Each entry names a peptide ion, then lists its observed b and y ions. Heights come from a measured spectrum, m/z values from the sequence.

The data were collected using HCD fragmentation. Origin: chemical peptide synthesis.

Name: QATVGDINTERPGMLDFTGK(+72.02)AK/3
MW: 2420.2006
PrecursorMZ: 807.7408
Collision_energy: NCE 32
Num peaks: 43
147.113 21 y1
200.103 40 b2
218.150 23 y2
301.151 13 b3
362.205 1 y6++
400.219 1 b4
418.266 8 y3
457.241 1 b5
475.287 10 y4
570.292 2 y10++
572.267 5 b6
576.335 7 y5
618.818 1 y11++
670.334 1 b13++
696.869 16 y12++
723.404 20 y6
761.390 5 y13++
792.396 3 b15++
811.914 10 y14++
838.430 10 y7
868.935 30 y15++
900.442 2 b9
923.444 1 b17++
925.477 42 y16++
951.515 3 y8
973.967 1 b18++
982.991 19 y17++
1002.478 10 b19++
1011.502 100 y18++
1029.485 1 b10
1061.036 34 y19++
1082.555 2 y9
1102.536 4 b20++
1111.560 49 y20++
1147.078 8 y21++
1185.586 1 b11
1236.629 11 y11
1392.730 1 y12
1470.701 1 b14
1521.773 1 y13
1622.821 1 y14
1698.812 1 b16
1736.864 2 y15

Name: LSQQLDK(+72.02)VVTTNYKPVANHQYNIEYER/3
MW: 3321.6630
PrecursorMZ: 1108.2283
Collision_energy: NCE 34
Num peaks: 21
175.119 40 y1
201.123 12 b2
329.182 39 b3
457.241 34 b4
467.225 16 y3
596.267 11 y4
816.892 26 y13++
823.394 13 y6
880.939 15 y14++
885.468 15 b7
986.458 30 y7
1114.516 22 y8
1120.540 30 y18++
1170.074 50 y19++
1219.609 18 y20++
1251.575 21 y9
1319.667 24 y21++
1365.618 15 y10
1377.180 44 y22++
1428.730 27 b24++
1632.776 100 y13

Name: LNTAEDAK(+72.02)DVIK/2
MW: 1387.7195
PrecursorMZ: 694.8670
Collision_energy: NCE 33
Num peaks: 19
147.113 34 y1
228.134 79 b2
260.197 54 y2
329.182 27 b3
359.265 17 y3
400.219 2 b4
474.292 28 y4
495.261 2 y8++
529.262 2 b5
530.780 2 y9++
674.408 32 y5
745.445 45 y6
860.472 80 y7
915.442 2 b8
989.515 100 y8
1030.469 2 b9
1060.552 70 y9
1161.600 74 y10
1275.643 14 y11

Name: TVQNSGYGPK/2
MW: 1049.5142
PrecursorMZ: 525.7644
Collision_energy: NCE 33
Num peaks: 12
147.113 11 y1
201.123 24 b2
244.166 6 y2
301.187 8 y3
329.182 4 b3
361.677 1 y7++
464.250 6 y4
608.304 1 y6
722.347 58 y7
750.342 2 b7
807.363 2 b8
850.405 100 y8

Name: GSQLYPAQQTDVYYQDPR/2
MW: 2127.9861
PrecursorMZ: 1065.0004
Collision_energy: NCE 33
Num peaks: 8
175.119 13 y1
272.172 100 y2
273.119 23 b3
386.203 13 b4
549.267 4 b5
940.452 8 y7
1055.479 4 y8
1580.734 20 y13

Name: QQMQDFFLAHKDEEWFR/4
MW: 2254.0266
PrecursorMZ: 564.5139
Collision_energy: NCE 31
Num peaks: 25
175.119 91 y1
257.124 9 b2
322.187 44 y2
382.849 12 y8+++
388.165 10 b3
441.193 9 y6++
444.223 12 y10+++
493.246 14 y11+++
505.241 9 y7++
573.770 54 y8++
583.263 3 b14+++
609.289 65 y9++
631.250 7 b5
637.309 24 y4
645.289 2 b15+++
665.831 57 y10++
739.365 100 y11++
766.352 17 y5
778.319 11 b6
812.899 11 y12++
870.412 37 y13++
881.379 45 y6
967.431 2 b15++
1009.474 23 y7
1217.570 5 y9

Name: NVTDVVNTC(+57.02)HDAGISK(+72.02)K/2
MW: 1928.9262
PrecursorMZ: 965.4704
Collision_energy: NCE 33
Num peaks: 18
147.113 16 y1
214.119 100 b2
315.166 19 b3
347.229 35 y2
430.193 79 b4
434.261 59 y3
464.248 2 y8++
529.262 45 b5
547.345 7 y4
604.366 25 y5
628.330 10 b6
675.404 49 y6
742.373 5 b7
790.430 32 y7
843.421 3 b8
927.489 37 y8
1326.574 4 b12
1383.596 6 b13

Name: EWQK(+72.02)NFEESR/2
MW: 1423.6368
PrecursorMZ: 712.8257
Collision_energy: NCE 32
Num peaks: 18
175.119 22 y1
262.151 46 y2
316.129 18 b2
391.194 26 y3
444.188 9 b3
491.235 4 y7++
520.236 36 y4
555.265 12 y8++
582.254 1 b8++
644.304 5 b4
648.304 4 y9++
667.305 45 y5
781.348 100 y6
905.415 2 b6
981.464 70 y7
1034.458 2 b7
1109.522 44 y8
1163.500 1 b8